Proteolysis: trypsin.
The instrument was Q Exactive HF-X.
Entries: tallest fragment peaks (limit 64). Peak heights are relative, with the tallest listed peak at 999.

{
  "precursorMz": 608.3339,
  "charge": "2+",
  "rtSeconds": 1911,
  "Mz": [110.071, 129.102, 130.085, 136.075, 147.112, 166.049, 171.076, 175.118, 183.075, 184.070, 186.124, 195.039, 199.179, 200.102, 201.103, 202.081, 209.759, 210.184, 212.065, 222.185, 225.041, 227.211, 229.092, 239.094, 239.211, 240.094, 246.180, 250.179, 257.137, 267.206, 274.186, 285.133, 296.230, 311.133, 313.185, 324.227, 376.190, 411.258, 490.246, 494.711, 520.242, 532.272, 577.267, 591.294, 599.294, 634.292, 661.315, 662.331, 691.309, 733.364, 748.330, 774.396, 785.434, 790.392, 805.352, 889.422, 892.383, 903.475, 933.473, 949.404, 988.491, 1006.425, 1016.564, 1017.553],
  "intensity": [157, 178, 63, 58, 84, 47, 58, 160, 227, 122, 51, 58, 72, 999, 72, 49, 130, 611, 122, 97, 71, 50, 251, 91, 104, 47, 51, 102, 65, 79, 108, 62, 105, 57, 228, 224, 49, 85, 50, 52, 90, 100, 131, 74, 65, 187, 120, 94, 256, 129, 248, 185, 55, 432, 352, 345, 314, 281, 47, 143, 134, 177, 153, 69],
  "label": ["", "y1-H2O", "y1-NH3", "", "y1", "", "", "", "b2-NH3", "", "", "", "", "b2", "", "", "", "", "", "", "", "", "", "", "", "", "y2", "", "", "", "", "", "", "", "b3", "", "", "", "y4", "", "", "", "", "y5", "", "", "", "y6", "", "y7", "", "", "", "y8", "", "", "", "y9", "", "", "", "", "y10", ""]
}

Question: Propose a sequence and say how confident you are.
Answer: AQIIGAATDEVK - 99%